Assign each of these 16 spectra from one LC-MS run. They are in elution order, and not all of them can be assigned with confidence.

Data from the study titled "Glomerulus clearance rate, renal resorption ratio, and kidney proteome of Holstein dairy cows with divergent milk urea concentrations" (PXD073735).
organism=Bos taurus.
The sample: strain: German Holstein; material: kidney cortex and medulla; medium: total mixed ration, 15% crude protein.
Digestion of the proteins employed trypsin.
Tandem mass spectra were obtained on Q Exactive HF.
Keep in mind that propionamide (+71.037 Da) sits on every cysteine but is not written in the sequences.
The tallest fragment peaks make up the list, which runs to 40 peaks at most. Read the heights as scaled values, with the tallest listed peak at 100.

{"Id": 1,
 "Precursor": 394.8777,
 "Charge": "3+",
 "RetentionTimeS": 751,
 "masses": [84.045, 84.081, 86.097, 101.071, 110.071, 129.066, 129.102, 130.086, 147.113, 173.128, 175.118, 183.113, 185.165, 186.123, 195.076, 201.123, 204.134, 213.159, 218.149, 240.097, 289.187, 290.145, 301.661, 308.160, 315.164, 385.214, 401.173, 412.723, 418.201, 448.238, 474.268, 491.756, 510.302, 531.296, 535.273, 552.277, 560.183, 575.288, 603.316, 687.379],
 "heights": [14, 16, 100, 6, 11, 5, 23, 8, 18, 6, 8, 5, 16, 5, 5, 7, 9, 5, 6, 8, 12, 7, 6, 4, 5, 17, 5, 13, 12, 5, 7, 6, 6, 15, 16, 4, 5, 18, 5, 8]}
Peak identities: 147.113 = y1 +K, 204.134 = y2 +G, 474.268 = y5 +AAQ, 687.379 = y7 +NV, 412.723 = y8^2+ +H, 448.238 = y9^2+ +A, 491.756 = y10^2+ +S, 535.273 = y11^2+ +S, 201.123 = b2 +IS, 129.102 = y1-18, 130.086 = y1-17, 186.123 = y2-18, 315.164 = y3-17, 183.113 = b2-18, 173.128 = a2, 84.045 = immonium Q-17, 84.081 = immonium K-17, 86.097 = immonium L/I, 101.071 = immonium Q, 110.071 = immonium H
Rank 1: ISSAHNVAAQGK [very high]
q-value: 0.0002
From protein: Rab GDP dissociation inhibitor beta (GDI2, P50397)
Measured neutral mass: 1181.611 Da
Termini: one end was not made by the enzyme

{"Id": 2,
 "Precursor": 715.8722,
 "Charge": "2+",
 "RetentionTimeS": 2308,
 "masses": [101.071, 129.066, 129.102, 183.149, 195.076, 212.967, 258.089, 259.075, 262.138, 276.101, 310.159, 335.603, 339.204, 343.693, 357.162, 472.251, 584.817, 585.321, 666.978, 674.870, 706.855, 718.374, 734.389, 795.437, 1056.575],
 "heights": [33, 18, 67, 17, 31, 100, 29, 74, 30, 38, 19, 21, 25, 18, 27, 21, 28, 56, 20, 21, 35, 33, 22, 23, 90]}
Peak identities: 262.138 = y2 +KN(deam), 718.374 = y7, 1056.575 = y10 +PLQ, 276.101 = b2 +QM(ox), 258.089 = b2-18, 259.075 = b2-17, 357.162 = b3-18, 101.071 = a1, 706.855 = precursor-18^2+, 339.204 = int PLQ
Rank 1: QM(ox)VPLQASAQVKN(deam) [moderate]
Measured neutral mass: 1429.730 Da

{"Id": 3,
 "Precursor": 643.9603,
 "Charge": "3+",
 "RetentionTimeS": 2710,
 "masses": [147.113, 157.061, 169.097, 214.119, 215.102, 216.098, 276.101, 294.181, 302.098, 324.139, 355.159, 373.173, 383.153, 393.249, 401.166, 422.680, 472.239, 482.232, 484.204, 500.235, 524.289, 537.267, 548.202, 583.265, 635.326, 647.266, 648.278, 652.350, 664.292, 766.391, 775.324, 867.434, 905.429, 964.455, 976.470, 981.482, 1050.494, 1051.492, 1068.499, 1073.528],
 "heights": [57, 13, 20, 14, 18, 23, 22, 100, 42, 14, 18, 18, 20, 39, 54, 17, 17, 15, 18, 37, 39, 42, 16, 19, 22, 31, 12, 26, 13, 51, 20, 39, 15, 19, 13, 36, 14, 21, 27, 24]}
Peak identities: 147.113 = y1 +K, 294.181 = y2 +F, 393.249 = y3 +V, 524.289 = y4 +M, 652.350 = y5 +Q, 766.391 = y6 +N, 867.434 = y7 +T, 981.482 = y8 +N, 215.102 = b2 +VN(deam), 401.166 = b4 +GE, 500.235 = b5 +V, 647.266 = b6 +M(ox), 775.324 = b7 +Q, 635.326 = y5-17, 964.455 = y8-17, 1050.494 = y9-18, 1051.492 = y9-17, 383.153 = b4-18, 373.173 = a4, 472.239 = a5, 216.098 = int QS, 276.101 = int M(ox)Q, 302.098 = int N(deam)GE
Rank 1: VN(deam)GEVM(ox)QSSNTNQMVFK [high]
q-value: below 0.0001
From protein: Oxaloacetate tautomerase FAHD2A, mitochondrial (FAHD2A, F1MLX0)
Measured neutral mass: 1928.859 Da

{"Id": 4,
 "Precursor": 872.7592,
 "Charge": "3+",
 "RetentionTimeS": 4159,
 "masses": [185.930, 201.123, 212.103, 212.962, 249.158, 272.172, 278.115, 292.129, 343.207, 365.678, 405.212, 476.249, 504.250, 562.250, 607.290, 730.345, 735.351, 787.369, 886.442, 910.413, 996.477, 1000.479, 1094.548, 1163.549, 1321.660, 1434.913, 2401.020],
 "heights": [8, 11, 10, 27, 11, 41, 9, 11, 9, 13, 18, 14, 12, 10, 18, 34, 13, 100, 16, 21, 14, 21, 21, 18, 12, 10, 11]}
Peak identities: 504.250 = y4, 730.345 = y6 +PE, 365.678 = y6^2+, 787.369 = y7 +G, 886.442 = y8 +V, 1000.479 = y9 +N, 1163.549 = y10 +Y, 405.212 = b3 +LYQ, 476.249 = b4 +A, 607.290 = b5 +M, 735.351 = b6 +Q, 1094.548 = b9 +PVY, 996.477 = y18-17^2+, 249.158 = a2, 278.115 = int YN, 292.129 = int YQ
Rank 1: LYQAMQPVYTSGIYNVGPENQSR selected as M+1 [very high]
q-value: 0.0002
From protein: Tensin 3 (TNS3, A0A3Q1MGZ2)
Measured neutral mass: 2615.256 Da (M+1 peak)

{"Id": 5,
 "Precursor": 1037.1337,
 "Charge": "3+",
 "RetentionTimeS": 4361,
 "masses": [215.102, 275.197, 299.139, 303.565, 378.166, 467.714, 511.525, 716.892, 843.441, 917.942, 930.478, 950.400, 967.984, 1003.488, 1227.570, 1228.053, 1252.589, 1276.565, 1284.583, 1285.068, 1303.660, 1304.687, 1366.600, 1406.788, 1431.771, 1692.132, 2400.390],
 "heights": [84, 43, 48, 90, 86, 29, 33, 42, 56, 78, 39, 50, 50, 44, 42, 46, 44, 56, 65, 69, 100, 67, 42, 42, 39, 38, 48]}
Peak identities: 843.441 = y7, 930.478 = y8 +S, 1303.660 = y11 +PYL, 1431.771 = y12 +K, 917.942 = y16^2+, 1227.570 = y21^2+, 1284.583 = y22^2+ +N, 215.102 = b2 +DV, 378.166 = b3 +Y
Rank 1: DVYYNN(deam)M(ox)EEVCGGDKPYLSPDILEEK selected as M+1 [low]; or DVYYNNM(ox)EEVCGGDKPYLSPDILEEK selected as M+2 [very low]; or DVYYN(deam)NM(ox)EEVCGGDKPYLSPDILEEK selected as M+1 [very low]
From protein: Atlastin GTPase 3 (ATL3, A0AAA9TZB6)
Measured neutral mass: 3108.379 Da (M+1 peak)

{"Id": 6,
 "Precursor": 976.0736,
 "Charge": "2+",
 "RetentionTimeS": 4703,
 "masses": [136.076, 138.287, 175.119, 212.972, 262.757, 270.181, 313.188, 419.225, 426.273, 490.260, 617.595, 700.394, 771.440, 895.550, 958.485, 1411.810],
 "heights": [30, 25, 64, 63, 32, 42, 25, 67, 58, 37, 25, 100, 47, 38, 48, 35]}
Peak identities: 419.225 = y4, 490.260 = y5 +A, 700.394 = y7 +PL, 771.440 = y8 +A, 1411.810 = y14, 270.181 = b3 +GIV, 426.273 = b5 +VG, 895.550 = b9
Rank 1: GIVVGIKLDQGVAPLAGTNK selected as M+1 [high]
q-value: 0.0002
From protein: Fructose-bisphosphate aldolase B (ALDOB, Q3T0S5)
Measured neutral mass: 1950.133 Da (M+1 peak)

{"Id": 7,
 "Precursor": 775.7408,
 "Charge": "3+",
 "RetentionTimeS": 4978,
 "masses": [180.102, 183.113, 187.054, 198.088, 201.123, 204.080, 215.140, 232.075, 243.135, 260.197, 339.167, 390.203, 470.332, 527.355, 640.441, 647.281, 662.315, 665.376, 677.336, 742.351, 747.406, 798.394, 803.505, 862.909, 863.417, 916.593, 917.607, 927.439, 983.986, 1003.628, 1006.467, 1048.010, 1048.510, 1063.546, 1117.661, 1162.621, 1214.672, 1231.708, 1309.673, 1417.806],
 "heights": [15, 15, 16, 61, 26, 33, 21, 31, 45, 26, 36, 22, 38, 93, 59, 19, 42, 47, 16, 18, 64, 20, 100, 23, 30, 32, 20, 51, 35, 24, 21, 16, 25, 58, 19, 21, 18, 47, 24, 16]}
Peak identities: 260.197 = y2 +LK, 470.332 = y4 +PI, 527.355 = y5 +G, 640.441 = y6 +L, 803.505 = y7 +Y, 916.593 = y8 +L, 1003.628 = y9 +S, 1117.661 = y10 +N, 1231.708 = y11 +N, 1417.806 = y13 +SV, 232.075 = b2 +GC, 647.281 = b7, 1214.672 = y11-17, 742.351 = b8-18, 204.080 = a2, 183.113 = int SL-18, 201.123 = int SL
Rank 1: GCASTGVIM(ox)SVNNSLYLGPILK selected as M+1 [very high]
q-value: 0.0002
From protein: Short-chain specific acyl-CoA dehydrogenase, mitochondrial (ACADS, Q3ZBF6)
Measured neutral mass: 2324.201 Da (M+1 peak)

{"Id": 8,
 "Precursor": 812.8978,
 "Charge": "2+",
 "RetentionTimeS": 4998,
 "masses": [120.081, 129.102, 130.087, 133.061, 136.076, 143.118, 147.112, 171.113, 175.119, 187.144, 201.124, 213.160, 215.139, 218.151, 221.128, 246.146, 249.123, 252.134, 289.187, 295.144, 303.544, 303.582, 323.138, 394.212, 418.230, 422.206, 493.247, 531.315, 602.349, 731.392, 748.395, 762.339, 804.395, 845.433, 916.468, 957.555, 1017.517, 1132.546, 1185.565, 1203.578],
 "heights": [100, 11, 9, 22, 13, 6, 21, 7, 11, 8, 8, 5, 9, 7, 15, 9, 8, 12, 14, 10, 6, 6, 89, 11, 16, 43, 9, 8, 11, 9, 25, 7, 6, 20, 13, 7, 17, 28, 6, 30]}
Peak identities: 147.112 = y1 +K, 218.151 = y2 +A, 289.187 = y3 +A, 418.230 = y4 +E, 531.315 = y5 +L, 602.349 = y6 +A, 731.392 = y7 +E, 845.433 = y8 +N, 916.468 = y9 +A, 1017.517 = y10 +T, 1132.546 = y11 +D, 1203.578 = y12 +A, 323.138 = b2 +(fo)-FF, 422.206 = b3 +V, 493.247 = b4 +A, 129.102 = y1-18, 130.087 = y1-17, 201.124 = y2-17, 1185.565 = y12-18, 762.339 = b7-18, 295.144 = a2, 394.212 = a3, 143.118 = int VA-28, 171.113 = int VA, 120.081 = immonium F
Rank 1: (fo)-FFVADTANEALEAAK [high]
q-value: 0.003
From protein: Succinate--CoA ligase [GDP-forming] subunit beta, mitochondrial (SUCLG2, Q3MHX5)
Measured neutral mass: 1623.781 Da

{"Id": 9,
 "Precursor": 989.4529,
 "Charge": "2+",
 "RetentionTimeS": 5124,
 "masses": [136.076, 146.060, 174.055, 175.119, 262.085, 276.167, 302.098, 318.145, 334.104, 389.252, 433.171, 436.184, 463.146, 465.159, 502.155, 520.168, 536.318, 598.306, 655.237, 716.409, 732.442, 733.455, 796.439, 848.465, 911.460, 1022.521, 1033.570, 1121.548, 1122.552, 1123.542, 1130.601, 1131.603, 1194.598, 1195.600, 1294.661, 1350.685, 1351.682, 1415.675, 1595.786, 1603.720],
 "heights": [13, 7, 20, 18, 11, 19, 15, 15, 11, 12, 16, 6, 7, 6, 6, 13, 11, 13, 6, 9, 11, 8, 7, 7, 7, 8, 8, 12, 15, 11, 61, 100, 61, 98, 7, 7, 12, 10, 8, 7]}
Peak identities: 175.119 = y1 +R, 848.465 = y7, 1022.521 = y9 +SS, 1603.720 = y13, 262.085 = b2 +NM(ox)
Rank 1: NM(ox)LSEW(diox)FSSGFLNLER [very low]
Measured neutral mass: 1976.891 Da

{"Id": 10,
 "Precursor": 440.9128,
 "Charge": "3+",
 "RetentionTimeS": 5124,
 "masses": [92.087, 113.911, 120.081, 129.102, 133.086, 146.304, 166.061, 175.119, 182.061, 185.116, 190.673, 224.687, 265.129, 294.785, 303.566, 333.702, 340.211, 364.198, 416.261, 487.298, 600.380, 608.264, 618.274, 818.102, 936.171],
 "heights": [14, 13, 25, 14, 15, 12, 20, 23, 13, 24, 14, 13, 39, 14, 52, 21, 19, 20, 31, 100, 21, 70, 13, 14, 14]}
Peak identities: 175.119 = y1 +R, 416.261 = y3 +QI, 487.298 = y4 +A, 600.380 = y5 +I, 166.061 = b1 +(fo)-H, 265.129 = b2 +V, 364.198 = b3 +V, 608.264 = b5 +ED
Rank 1: (fo)-HVVEDLIAQIR [moderate]
Measured neutral mass: 1319.717 Da

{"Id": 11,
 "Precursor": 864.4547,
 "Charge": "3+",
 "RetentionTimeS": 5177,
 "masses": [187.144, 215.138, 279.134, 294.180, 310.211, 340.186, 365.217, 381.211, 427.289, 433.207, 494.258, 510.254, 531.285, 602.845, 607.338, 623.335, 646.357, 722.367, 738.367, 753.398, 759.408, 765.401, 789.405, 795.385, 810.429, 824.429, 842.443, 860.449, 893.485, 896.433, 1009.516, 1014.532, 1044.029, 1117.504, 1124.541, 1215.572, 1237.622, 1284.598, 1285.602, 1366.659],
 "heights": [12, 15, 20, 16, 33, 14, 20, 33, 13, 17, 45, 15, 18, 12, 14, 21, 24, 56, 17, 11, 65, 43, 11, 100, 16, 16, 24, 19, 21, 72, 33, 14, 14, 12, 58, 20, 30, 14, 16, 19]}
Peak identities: 294.180 = y2 +FK, 381.211 = y3 +S, 510.254 = y4 +E, 623.335 = y5 +L, 738.367 = y6 +D, 795.385 = y7 +G, 896.433 = y8 +T, 1009.516 = y9 +L, 1124.541 = y10 +D, 1237.622 = y11 +L, 1366.659 = y12 +E, 215.138 = b2 +LT, 427.289 = b4 +LV, 860.449 = b8, 1014.532 = b10 +PG, 310.211 = b3-18, 842.443 = b8-18, 187.144 = a2, 340.186 = int PLE, 365.217 = int PGPL, 494.258 = int PGPLE, 607.338 = int PGPLEL
Rank 1: LTLVCSTAPGPLELDLTGDLESFK selected as M+1 [very high]
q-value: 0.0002
From protein: Rho GDP-dissociation inhibitor 1 (ARHGDIA, P19803)
Measured neutral mass: 2590.342 Da (M+1 peak)

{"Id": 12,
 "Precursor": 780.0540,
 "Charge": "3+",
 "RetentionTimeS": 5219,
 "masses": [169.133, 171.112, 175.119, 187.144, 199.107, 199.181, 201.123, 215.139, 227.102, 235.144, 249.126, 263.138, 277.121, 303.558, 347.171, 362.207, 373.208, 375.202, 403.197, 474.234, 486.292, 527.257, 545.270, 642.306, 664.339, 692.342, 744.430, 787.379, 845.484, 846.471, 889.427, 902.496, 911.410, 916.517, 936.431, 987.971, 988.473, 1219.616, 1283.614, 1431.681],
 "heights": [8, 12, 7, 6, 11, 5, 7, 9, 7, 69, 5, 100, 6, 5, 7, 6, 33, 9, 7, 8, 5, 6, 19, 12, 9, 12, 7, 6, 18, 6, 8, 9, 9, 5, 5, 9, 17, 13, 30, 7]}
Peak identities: 373.208 = y3 +PEK, 486.292 = y4 +L, 1283.614 = y10, 642.306 = y10^2+, 987.971 = y17^2+, 263.138 = b2 +VY, 362.207 = b3 +V, 1219.616 = y10-64, 235.144 = a2, 171.112 = int PT-28, 199.107 = int PT, 227.102 = int PE, 347.171 = int GFAA, 403.197 = int PTGF, 474.234 = int PTGFA, 545.270 = int PTGFAA, 988.473 = y17^2+ isotope
Rank 1: VYVPTGFAAFPCELM(ox)HLPEK selected as M+2 [high]
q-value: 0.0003
From protein: Epoxide hydrolase 1 (EPHX1, A0A3Q1M9R4)
Measured neutral mass: 2337.140 Da (M+2 peak)

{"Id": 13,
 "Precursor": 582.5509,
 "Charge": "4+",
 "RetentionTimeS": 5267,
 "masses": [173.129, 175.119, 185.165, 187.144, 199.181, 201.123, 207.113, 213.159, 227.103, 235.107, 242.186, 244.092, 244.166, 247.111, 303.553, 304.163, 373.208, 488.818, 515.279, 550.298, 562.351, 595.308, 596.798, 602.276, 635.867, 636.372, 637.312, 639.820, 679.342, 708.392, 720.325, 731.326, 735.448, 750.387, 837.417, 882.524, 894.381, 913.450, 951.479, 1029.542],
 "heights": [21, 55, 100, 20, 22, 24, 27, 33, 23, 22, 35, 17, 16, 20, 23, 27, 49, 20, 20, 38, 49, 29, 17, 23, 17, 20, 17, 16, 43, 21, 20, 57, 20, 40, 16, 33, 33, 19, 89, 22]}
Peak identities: 373.208 = y3 +PEK, 602.276 = y5 +NN(deam), 731.326 = y6 +E, 894.381 = y7 +Y, 242.186 = b2 +IK, 488.818 = b9^2+, 562.351 = b10^2+ +F, 635.867 = b11^2+ +M(ox), 708.392 = b12-18^2+, 636.372 = b11^2+ isotope
Rank 1: IKPTRPIGLFM(ox)YYENN(deam)PEK [low]; or IKPTRPIGLFM(ox)YYEN(deam)NPEK [low]
From protein: Acyl-coenzyme A synthetase ACSM1, mitochondrial (ACSM1, Q9BEA2)
Measured neutral mass: 2326.174 Da

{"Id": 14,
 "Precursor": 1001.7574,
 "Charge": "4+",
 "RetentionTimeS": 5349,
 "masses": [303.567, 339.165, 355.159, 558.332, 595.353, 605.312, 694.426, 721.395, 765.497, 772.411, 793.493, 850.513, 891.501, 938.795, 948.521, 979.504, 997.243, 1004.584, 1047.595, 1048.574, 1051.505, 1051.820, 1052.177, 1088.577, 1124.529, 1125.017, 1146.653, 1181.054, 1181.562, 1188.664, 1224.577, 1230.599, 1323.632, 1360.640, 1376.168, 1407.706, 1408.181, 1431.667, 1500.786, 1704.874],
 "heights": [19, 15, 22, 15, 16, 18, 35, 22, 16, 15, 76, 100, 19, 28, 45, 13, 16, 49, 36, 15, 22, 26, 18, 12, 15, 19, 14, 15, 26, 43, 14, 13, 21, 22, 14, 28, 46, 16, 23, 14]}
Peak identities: 605.312 = y5, 979.504 = y8 +FQV, 1360.640 = y11 +HED, 1431.667 = y12 +A, 1124.529 = y19^2+, 1181.054 = y20^2+ +L, 1230.599 = y21^2+ +V, 1323.632 = y23^2+ +GE, 938.795 = y25^3+ +PA, 1051.505 = y29^3+, 595.353 = b5, 694.426 = b6 +V, 793.493 = b7 +V, 850.513 = b8 +G, 1004.584 = b10 +PG, 1188.664 = b12 +PS, 765.497 = a7, 339.165 = int PGPS, 355.159 = int PAGE, 1181.562 = y20^2+ isotope
Rank 1: RPLEVVVGPGPSPAGEVLM(ox)VEVENVAHEDFQVTEEVK selected as M+2 [low]; or RPLEVVVGPGPSPAGEVLM(ox)VEVEN(deam)VAHEDFQVTEEVK selected as M+1 [very low]
From protein: Lon protease homolog, mitochondrial (LONP1, Q59HJ6)
Measured neutral mass: 4003.000 Da (M+2 peak)

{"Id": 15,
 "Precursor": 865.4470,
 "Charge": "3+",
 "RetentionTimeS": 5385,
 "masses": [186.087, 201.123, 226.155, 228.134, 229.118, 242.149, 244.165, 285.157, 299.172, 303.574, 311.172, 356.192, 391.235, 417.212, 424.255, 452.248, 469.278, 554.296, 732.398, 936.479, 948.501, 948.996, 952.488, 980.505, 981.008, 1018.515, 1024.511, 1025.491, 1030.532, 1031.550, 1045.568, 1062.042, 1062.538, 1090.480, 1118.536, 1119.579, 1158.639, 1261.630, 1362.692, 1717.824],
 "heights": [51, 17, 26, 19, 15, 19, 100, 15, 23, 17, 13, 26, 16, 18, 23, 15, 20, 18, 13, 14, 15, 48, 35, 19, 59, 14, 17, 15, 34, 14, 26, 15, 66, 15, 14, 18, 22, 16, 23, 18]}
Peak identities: 244.165 = y2 +PK, 391.235 = y3 +F, 554.296 = y4 +Y, 1025.491 = y8, 1261.630 = y10 +HV, 1362.692 = y11 +T, 952.488 = y16^2+, 981.008 = y17^2+ +G, 1062.538 = y18^2+ +Y, 242.149 = b3 +AVA, 356.192 = b4 +N, 469.278 = b5 +L, 226.155 = y2-18, 948.996 = y17-64^2+, 1030.532 = y18-64^2+, 452.248 = b5-17, 186.087 = int AN, 201.123 = int VQ(deam)-28, 228.134 = int NL, 229.118 = int VQ(deam), 285.157 = int VAN, 299.172 = int ANL
Rank 1: AVANLYGPLM(ox)ALTHVVQ(deam)QDYFPK selected as M+2 [low]; or AVANLYGPLM(ox)ALTHVVQQ(deam)DYFPK selected as M+2 [low]
From protein: Ran GTPase-activating protein 1 (RANGAP1, A0A3Q1NF03)
Measured neutral mass: 2593.319 Da (M+2 peak)

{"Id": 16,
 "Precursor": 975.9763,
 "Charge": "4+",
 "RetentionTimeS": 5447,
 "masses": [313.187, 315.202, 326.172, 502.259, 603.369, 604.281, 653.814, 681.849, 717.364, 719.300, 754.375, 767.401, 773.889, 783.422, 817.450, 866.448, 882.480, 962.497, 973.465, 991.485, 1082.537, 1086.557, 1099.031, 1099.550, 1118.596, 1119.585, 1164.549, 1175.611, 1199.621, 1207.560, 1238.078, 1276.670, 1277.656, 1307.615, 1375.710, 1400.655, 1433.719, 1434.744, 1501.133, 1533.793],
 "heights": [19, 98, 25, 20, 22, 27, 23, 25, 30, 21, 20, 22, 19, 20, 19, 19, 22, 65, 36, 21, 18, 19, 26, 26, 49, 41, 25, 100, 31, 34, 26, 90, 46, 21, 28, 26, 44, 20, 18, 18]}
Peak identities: 315.202 = y3 +PAK, 817.450 = y8, 773.889 = y14^2+, 1099.031 = y20^2+, 1164.549 = y21^2+ +M, 1238.078 = y22^2+ +F, 1400.655 = y25^2+ +PDI, 313.187 = b3 +LQA, 783.422 = b7, 882.480 = b8 +V, 1082.537 = b10-18, 326.172 = int PDI, 604.281 = int PDIFM, 719.300 = int PDIFMD
Rank 1: LQAIEDLVSMPDIFMDTSYAIAM(ox)HFNLSTSQVPAK selected as M+1 [high]
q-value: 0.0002
From protein: Carnitine O-acetyltransferase (CRAT, Q08DN5)
Measured neutral mass: 3899.876 Da (M+1 peak)